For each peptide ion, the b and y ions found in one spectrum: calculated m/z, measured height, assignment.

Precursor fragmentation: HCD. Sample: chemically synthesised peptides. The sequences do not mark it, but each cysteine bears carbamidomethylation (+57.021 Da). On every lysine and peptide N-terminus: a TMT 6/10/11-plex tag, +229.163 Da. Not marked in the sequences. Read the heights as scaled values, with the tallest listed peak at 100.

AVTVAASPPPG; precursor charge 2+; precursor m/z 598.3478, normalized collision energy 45
pic 173.092 intensité 66 = y2
pic 270.145 intensité 100 = y3
pic 301.207 intensité 45 = b1
pic 367.198 intensité 24 = y4
pic 400.276 intensité 60 = b2
pic 501.323 intensité 64 = b3
pic 600.392 intensité 56 = b4
pic 671.429 intensité 51 = b5
pic 742.466 intensité 15 = b6
pic 829.498 intensité 4 = b7

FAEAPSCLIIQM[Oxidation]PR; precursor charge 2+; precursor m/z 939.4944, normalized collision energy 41
pic 175.119 intensité 16 = y1
pic 272.172 intensité 37 = y2
pic 377.239 intensité 66 = b1
pic 448.276 intensité 47 = b2
pic 577.318 intensité 100 = b3
pic 648.355 intensité 73 = b4
pic 745.408 intensité 3 = b5
pic 832.440 intensité 10 = b6
pic 992.471 intensité 26 = b7
pic 1105.555 intensité 18 = b8
pic 1218.639 intensité 10 = b9
pic 1331.723 intensité 3 = b10

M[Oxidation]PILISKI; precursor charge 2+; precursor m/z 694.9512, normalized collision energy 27
pic 377.206 intensité 100 = b1
pic 489.360 intensité 4 = y2
pic 506.852 intensité 5 = y7++
pic 576.392 intensité 17 = y3
pic 587.342 intensité 7 = b3
pic 629.404 intensité 20 = b7++
pic 689.476 intensité 10 = y4
pic 700.427 intensité 7 = b4
pic 802.560 intensité 6 = y5
pic 813.511 intensité 5 = b5
pic 1012.697 intensité 43 = y7

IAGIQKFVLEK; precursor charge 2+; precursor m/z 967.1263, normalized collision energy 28
pic 343.254 intensité 62 = b1
pic 376.276 intensité 100 = y1
pic 414.291 intensité 40 = b2
pic 471.313 intensité 18 = b3
pic 505.318 intensité 42 = y2
pic 584.397 intensité 34 = b4
pic 618.402 intensité 45 = y3
pic 658.429 intensité 20 = b8++
pic 675.431 intensité 19 = y7++
pic 712.456 intensité 19 = b5
pic 714.971 intensité 14 = b9++
pic 717.471 intensité 22 = y4
pic 760.484 intensité 27 = y9++
pic 779.492 intensité 47 = b10++
pic 796.003 intensité 56 = y10++
pic 1069.713 intensité 27 = b6
pic 1216.782 intensité 16 = b7
pic 1315.850 intensité 17 = b8
pic 1349.856 intensité 23 = y7
pic 1519.961 intensité 20 = y9
pic 1557.977 intensité 18 = b10
pic 1590.998 intensité 15 = y10

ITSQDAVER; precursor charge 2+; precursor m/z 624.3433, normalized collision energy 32
pic 175.119 intensité 88 = y1
pic 304.162 intensité 4 = y2
pic 343.254 intensité 38 = b1
pic 403.230 intensité 3 = y3
pic 444.302 intensité 13 = b2
pic 474.267 intensité 100 = y4
pic 531.334 intensité 8 = b3
pic 589.294 intensité 7 = y5
pic 659.393 intensité 5 = b4
pic 717.353 intensité 3 = y6
pic 774.419 intensité 72 = b5
pic 804.385 intensité 10 = y7
pic 845.457 intensité 26 = b6
pic 905.432 intensité 26 = y8
pic 944.525 intensité 12 = b7
pic 1073.568 intensité 16 = b8

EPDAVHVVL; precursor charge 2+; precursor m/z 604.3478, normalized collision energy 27
pic 359.213 intensité 1 = b1
pic 439.732 intensité 100 = b6++
pic 467.298 intensité 3 = y4
pic 489.266 intensité 83 = b7++
pic 538.801 intensité 42 = b8++
pic 571.292 intensité 3 = b3
pic 642.330 intensité 2 = b4
pic 741.398 intensité 12 = b5
pic 878.457 intensité 2 = b6

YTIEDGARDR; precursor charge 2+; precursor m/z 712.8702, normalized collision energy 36
pic 175.119 intensité 100 = y1
pic 290.146 intensité 9 = y2
pic 393.234 intensité 23 = b1
pic 494.281 intensité 17 = b2
pic 568.301 intensité 5 = b8++
pic 574.306 intensité 19 = y5
pic 607.365 intensité 9 = b3
pic 625.814 intensité 52 = b9++
pic 736.408 intensité 19 = b4
pic 851.435 intensité 70 = b5
pic 908.456 intensité 5 = b6
pic 979.493 intensité 6 = b7
pic 1032.507 intensité 5 = y9
pic 1250.621 intensité 43 = b9

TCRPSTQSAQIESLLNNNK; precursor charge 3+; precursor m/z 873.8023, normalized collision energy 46
pic 324.178 intensité 8 = b3++
pic 331.218 intensité 26 = b1
pic 376.276 intensité 84 = y1
pic 416.221 intensité 6 = b5++
pic 466.745 intensité 3 = b6++
pic 490.319 intensité 33 = y2
pic 491.249 intensité 20 = b2
pic 530.774 intensité 20 = b7++
pic 574.290 intensité 37 = b8++
pic 604.362 intensité 29 = y3
pic 609.809 intensité 40 = b9++
pic 647.350 intensité 16 = b3
pic 673.838 intensité 100 = b10++
pic 718.405 intensité 33 = y4
pic 730.380 intensité 17 = b11++
pic 794.901 intensité 22 = b12++
pic 831.489 intensité 19 = y5
pic 838.417 intensité 6 = b13++
pic 932.482 intensité 6 = b6
pic 1060.541 intensité 8 = b7
pic 1147.573 intensité 9 = b8
pic 1218.610 intensité 19 = b9
pic 1346.668 intensité 12 = b10

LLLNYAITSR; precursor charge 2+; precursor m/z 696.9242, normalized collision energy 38
pic 175.119 intensité 57 = y1
pic 262.151 intensité 13 = y2
pic 343.254 intensité 100 = b1
pic 363.199 intensité 13 = y3
pic 456.338 intensité 57 = b2
pic 476.283 intensité 8 = y4
pic 547.320 intensité 11 = y5
pic 569.422 intensité 26 = b3
pic 683.465 intensité 53 = b4
pic 710.383 intensité 11 = y6
pic 824.426 intensité 19 = y7
pic 846.529 intensité 23 = b5
pic 917.566 intensité 34 = b6
pic 937.510 intensité 23 = y8
pic 1030.650 intensité 10 = b7
pic 1050.594 intensité 32 = y9
pic 1131.698 intensité 3 = b8

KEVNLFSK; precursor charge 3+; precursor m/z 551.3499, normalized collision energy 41
pic 294.218 intensité 11 = b1++
pic 358.739 intensité 89 = b2++
pic 376.276 intensité 43 = y1
pic 408.273 intensité 27 = b3++
pic 463.308 intensité 61 = y2
pic 465.295 intensité 100 = b4++
pic 521.837 intensité 33 = b5++
pic 587.428 intensité 8 = b1
pic 595.371 intensité 13 = b6++
pic 610.376 intensité 53 = y3
pic 716.471 intensité 19 = b2
pic 723.460 intensité 17 = y4
pic 815.539 intensité 6 = b3
pic 837.503 intensité 17 = y5
pic 929.582 intensité 24 = b4
pic 936.572 intensité 9 = y6
pic 1042.666 intensité 6 = b5
pic 1065.614 intensité 8 = y7
pic 1189.734 intensité 5 = b6